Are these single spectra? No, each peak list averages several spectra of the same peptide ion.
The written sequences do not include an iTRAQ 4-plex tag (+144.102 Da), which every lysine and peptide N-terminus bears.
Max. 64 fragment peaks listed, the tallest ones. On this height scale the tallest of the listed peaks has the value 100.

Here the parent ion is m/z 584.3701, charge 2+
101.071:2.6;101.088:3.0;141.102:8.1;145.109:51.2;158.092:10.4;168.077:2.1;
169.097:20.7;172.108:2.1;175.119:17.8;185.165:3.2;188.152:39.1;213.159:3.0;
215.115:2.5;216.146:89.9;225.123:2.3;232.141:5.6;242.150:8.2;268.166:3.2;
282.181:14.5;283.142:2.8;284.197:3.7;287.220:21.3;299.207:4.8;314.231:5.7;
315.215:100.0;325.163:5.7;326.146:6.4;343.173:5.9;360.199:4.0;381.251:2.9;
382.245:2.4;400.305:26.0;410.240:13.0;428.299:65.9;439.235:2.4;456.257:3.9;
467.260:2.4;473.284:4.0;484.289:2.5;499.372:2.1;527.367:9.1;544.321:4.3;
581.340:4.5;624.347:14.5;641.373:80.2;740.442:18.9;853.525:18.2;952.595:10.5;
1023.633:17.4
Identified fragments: {"101.071": "Q immonium", "141.102": "int. PA-28", "145.109": "whole tag", "158.092": "y1-17", "169.097": "int. PA", "175.119": "y1", "185.165": "int. VL-28", "188.152": "a1", "213.159": "int. VL", "215.115": "y2-17", "216.146": "b1", "232.141": "y2", "242.150": "int. LQ", "268.166": "int. VPA", "282.181": "int. PAL", "287.220": "a2", "315.215": "b2", "343.173": "y3-17", "360.199": "y3", "381.251": "int. LVPA", "400.305": "a3", "410.240": "int. PALQ", "428.299": "b3", "456.257": "y4-17", "467.260": "int. PALQG", "473.284": "y4", "499.372": "a4", "527.367": "b4", "544.321": "y5", "624.347": "y6-17", "641.373": "y6", "740.442": "y7", "853.525": "y8", "952.595": "y9"}
Sequence: AVLVPALQGR (confidence 0.99)
Theoretical neutral mass: 1166.7257 Da
Bond coverage: 9 of 9
Protein: DEAD-box ATP-dependent RNA helicase 3, chloroplastic (RH3, Q8L7S8)
Location: 131-140
Order not fixed by the main ion series: none

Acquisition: The sample derives from Arabidopsis thaliana. Fragment ions were generated by HCD.